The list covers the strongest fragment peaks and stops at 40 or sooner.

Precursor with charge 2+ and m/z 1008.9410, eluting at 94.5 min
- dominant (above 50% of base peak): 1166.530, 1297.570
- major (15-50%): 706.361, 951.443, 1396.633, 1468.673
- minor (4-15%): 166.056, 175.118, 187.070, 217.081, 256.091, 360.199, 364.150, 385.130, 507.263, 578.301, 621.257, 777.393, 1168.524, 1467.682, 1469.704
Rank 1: GESEFAVMSQC(+71.04)AGAAFGGAR
Match confidence: 0.90
Formula: C84H129N25O29S2; Calculated monoisotopic mass: 2015.8829 Da; Error: -7.7 ppm; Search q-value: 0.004; Neutral mass: 2015.867 Da
Peak assignments: 175.118 -> y1 | 187.070 -> b2 | 217.081 -> int ES | 256.091 -> b3-H2O | 360.199 -> y4 | 364.150 -> int SEF | 385.130 -> b4-H2O | 507.263 -> y5 | 578.301 -> y6 | 621.257 -> b6 | 706.361 -> y8 | 777.393 -> y9 | 951.443 -> y10 | 1166.530 -> y12 | 1297.570 -> y13 | 1396.633 -> y14 | 1467.682 -> y15

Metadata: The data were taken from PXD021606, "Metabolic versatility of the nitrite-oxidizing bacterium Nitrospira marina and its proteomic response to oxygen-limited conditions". Organism: Nitrospira marina Nb-295. Conditions of this sample: strain: Nb-295; material: cells. The proteins had been digested by trypsin. For these measurements the instrument was Q Exactive.